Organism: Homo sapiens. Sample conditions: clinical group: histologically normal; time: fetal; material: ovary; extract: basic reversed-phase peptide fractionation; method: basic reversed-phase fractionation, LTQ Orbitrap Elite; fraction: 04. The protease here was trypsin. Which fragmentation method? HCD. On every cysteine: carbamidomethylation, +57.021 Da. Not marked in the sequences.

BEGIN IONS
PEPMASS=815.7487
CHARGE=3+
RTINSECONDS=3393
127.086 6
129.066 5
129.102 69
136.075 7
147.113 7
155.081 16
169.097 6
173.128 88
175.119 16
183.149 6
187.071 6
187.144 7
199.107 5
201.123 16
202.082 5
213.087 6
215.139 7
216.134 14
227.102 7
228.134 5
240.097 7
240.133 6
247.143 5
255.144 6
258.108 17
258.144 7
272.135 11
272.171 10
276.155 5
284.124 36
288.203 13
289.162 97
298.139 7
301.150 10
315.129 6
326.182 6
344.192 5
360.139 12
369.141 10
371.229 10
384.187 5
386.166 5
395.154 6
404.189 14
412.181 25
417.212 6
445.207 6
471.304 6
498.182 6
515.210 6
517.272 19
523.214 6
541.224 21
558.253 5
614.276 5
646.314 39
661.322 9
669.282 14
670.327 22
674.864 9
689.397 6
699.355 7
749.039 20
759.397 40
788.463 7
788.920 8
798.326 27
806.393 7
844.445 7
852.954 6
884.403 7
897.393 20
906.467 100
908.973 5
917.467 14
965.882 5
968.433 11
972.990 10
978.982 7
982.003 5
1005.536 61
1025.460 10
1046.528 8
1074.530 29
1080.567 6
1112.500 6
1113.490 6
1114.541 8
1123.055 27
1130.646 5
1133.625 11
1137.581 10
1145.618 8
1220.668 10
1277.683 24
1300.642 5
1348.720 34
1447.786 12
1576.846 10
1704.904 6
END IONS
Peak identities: 175.119 is y_1, 289.162 is y_2, 404.189 is y_3, 517.272 is y_4, 646.314 is y_5, 759.397 is y_6, 906.467 is y_7, 1005.536 is y_8, 1133.625 is y_9, 1220.668 is y_10, 1277.683 is y_11, 1348.720 is y_12, 674.864 is y_12++, 1447.786 is y_13, 788.920 is y_14++, 1704.904 is y_15, 852.954 is y_15++, 917.467 is y_16++, 1074.530 is y_19++, 1123.055 is y_20++, 749.039 is y_20+++, 201.123 is b_2, 272.135 is y_2-NH3, 972.990 is y_17-NH3++, 1114.541 is y_20-NH3++, 173.128 is a_2, 127.086 is internal PG-CO, 129.066 is internal AG, 155.081 is internal PG, 187.071 is internal GE, 216.134 is internal SK, 228.134 is internal VAG, 240.097 is internal EQ-H2O, 247.143 is internal VF, 258.108 is internal EQ, 284.124 is internal PGE, 315.129 is internal GEQ, 344.192 is internal AGSK, 386.166 is internal QEQ, 412.181 is internal PGEQ, 515.210 is internal EQEQ, 541.224 is internal PGEQE, 669.282 is internal PGEQEQ
Interpretation: SLPGEQEQEVAGSKVFLEIDNR (0.99)
Chemical formula: C105H169N29O38 | Explained intensity: 64% | Neutral mass: 2444.224 Da | Residues whose order the peaks leave open: S1-L2, G4-Q6